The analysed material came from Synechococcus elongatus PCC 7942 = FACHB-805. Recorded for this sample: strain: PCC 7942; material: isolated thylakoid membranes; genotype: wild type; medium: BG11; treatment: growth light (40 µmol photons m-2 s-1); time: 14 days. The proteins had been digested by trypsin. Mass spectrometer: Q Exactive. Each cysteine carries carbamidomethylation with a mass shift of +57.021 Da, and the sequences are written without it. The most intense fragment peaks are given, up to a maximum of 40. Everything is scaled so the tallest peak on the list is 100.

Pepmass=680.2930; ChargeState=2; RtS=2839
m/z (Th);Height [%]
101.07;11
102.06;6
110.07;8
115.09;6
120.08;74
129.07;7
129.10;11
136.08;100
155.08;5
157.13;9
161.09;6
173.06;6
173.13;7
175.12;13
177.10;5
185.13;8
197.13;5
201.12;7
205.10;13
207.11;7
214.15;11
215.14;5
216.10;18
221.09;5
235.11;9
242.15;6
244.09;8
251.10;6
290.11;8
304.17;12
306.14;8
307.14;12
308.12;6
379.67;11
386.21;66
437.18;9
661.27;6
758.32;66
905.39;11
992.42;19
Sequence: FGYSFPCDGPGR, 0.99
Modifications: only the fixed ones | Elemental formula: C61H82N16O18S | Monoisotopic mass: 1358.5714 Da | Precursor error: +0.1 ppm | Matched intensity: 72% | Cleavages seen: 7 of 11 | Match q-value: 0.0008 | Source protein: Photosystem I P700 chlorophyll a apoprotein A2 (psaB, Q31LJ1) | Residues: 553-564 | Taxon: Synechococcus elongatus | Residues the ladder does not order: F1-G2, C7-D8, G9-G11
Explained peaks:
- 175.12: y1
- 386.21: y4
- 661.27: y6
- 758.32: y7
- 379.67: y7^2
- 905.39: y8
- 992.42: y9
- 205.10: b2
- 437.18: b4-H2O
- 177.10: a2
- 155.08: GP internal
- 173.06: DG internal
- 207.11: SF-CO internal
- 221.09: GY internal
- 235.11: SF internal
- 251.10: YS internal
- 290.11: GYS-H2O internal
- 308.12: GYS internal
- 120.08: immonium F
- 136.08: immonium Y